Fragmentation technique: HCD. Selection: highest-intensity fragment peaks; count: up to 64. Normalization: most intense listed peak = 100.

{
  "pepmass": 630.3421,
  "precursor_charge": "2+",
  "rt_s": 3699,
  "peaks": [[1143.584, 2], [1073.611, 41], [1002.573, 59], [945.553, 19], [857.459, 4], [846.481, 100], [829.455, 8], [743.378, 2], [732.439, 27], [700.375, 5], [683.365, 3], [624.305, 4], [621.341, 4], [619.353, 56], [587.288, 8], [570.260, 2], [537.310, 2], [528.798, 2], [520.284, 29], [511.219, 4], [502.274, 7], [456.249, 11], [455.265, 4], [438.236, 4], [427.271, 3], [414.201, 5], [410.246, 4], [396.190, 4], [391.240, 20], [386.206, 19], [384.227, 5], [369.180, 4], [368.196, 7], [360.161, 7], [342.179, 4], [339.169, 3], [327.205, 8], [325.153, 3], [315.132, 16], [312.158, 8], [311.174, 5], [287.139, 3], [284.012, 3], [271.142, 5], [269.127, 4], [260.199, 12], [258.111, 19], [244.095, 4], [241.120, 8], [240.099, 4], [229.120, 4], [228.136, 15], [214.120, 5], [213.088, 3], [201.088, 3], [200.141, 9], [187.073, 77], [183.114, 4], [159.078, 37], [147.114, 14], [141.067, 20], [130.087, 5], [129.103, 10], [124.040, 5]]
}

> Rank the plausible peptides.
GEAGVNIVEMLK
Chance of being right: 0.99

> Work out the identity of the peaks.
147.11 y1; 260.20 y2; 391.24 y3; 520.28 y4; 619.35 y5; 732.44 y6; 846.48 y7; 945.55 y8; 1002.57 y9; 1073.61 y10; 537.31 y10++; 187.07 b2; 258.11 b3; 315.13 b4; 414.20 b5; 129.10 y1-H2O; 130.09 y1-NH3; 502.27 y4-H2O; 829.46 y7-NH3; 528.80 y10-NH3++; 240.10 b3-H2O; 396.19 b5-H2O; 511.22 b6-NH3; 624.31 b7-NH3; 159.08 a2; 287.14 a4; 386.21 a5; 621.34 precursor-H2O++; 200.14 int NI-CO; 201.09 int EA; 214.12 int VN; 228.14 int NI; 229.12 int VE; 271.14 int GVN; 327.21 int VNI; 342.18 int AGVN; 360.16 int VEM; 384.23 int GVNI; 456.25 int NIVE

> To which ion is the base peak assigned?
What appears at m/z 846.481 is y7, namely the last 7 residues (NIVEMLK), charge 1+.

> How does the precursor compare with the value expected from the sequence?
Against the calculated m/z of 630.3368, the error is +8.3 ppm.